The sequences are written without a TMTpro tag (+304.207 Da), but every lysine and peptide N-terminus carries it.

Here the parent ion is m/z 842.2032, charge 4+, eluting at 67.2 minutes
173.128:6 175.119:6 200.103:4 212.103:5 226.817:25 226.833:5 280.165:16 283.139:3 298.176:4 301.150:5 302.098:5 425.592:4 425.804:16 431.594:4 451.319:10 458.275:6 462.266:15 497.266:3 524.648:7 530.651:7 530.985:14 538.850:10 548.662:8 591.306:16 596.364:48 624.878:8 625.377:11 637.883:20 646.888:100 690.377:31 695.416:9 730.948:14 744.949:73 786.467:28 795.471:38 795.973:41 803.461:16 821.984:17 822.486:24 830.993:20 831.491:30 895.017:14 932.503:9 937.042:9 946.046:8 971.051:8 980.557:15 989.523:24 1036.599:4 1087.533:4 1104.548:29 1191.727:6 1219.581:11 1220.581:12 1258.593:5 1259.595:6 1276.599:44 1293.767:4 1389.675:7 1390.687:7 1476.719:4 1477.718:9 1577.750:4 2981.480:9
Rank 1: KLPEDTPVTAQTSIGDN[Deamidated]GEIVESTVR
Reliability: 0.99
Modified residues: deamidation on N17; Matched intensity: 81%; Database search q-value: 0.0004; Residues the ladder does not order: K1-L2, P3-E4, S23-V25
Identified fragments:
173.128 6 ?
175.119 6 y1
200.103 4 internal-AQ
212.103 5 ?
226.817 25 ?
226.833 5 ?
280.165 16 internal-TPV-H2O
283.139 3 internal-TAQ-H2O
298.176 4 internal-TPV
301.150 5 internal-TAQ
302.098 5 internal-N[Deamidated]GE
425.592 4 ?
425.804 16 b2(2+)
431.594 4 ?
451.319 10 ?
458.275 6 ?
462.266 15 y4
497.266 3 ?
524.648 7 ?
530.651 7 ?
530.985 14 ?
538.850 10 b4(2+)
548.662 8 ?
591.306 16 y5
596.364 48 b5(2+)
624.878 8 ?
625.377 11 ?
637.883 20 b6-H2O(2+)
646.888 100 b6(2+)
690.377 31 y6
695.416 9 b7(2+)
730.948 14 ?
744.949 73 b8(2+)
786.467 28 b9-H2O(2+)
795.471 38 b9(2+)
795.973 41 b9(2+) iso1
803.461 16 y7
821.984 17 b10-H2O(2+)
822.486 24 b10-NH3(2+)
830.993 20 b10(2+)
831.491 30 b10(2+) iso1
895.017 14 b11(2+)
932.503 9 y8
937.042 9 ?
946.046 8 ?
971.051 8 ?
980.557 15 b13-NH3(2+)
989.523 24 y9
1036.599 4 b14-H2O(2+)
1087.533 4 y10-NH3
1104.548 29 y10
1191.727 6 b5
1219.581 11 y11
1220.581 12 y11 iso1
1258.593 5 y24(2+)
1259.595 6 ?
1276.599 44 y12
1293.767 4 ?
1389.675 7 y13
1390.687 7 y13 iso1
1476.719 4 y14
1477.718 9 ?
1577.750 4 y15
2981.480 9 ?

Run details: Protease used: trypsin. The peptides were measured on Orbitrap Fusion Lumos.